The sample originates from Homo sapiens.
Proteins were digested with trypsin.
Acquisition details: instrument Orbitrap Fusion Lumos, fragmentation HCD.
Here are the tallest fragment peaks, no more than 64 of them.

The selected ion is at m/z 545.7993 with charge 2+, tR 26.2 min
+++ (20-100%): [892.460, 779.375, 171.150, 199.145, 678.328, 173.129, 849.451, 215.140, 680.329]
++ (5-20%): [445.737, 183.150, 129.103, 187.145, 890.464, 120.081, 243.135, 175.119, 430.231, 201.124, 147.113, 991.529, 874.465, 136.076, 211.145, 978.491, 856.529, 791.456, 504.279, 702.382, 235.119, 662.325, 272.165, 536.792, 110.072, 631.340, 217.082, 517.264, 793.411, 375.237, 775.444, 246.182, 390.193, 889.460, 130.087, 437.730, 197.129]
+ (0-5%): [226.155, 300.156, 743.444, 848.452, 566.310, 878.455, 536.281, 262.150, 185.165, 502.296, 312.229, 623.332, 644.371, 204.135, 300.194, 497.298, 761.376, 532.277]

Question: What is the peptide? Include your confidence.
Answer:
- VVLTC(pam)ELSR (very likely, 90%)

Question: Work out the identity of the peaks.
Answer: a2 = 171.150, LS-CO internal = 173.129, y1 = 175.119, LT-CO internal = 187.145, LT-H2O internal = 197.129, b2 = 199.145, LS internal = 201.124, LT internal = 215.140, EL internal = 243.135, y2 = 262.150, b3 = 312.229, y3 = 375.237, y6(2+) = 390.193, y7-H2O(2+) = 437.730, y4 = 504.279, p-H2O(2+) = 536.792, y5 = 678.328, y6 = 779.375, y7 = 892.460, y8 = 991.529

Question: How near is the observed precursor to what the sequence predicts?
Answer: The deviation from the calculated m/z of 545.7999 is -1.1 ppm.

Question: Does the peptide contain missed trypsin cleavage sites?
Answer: None were missed.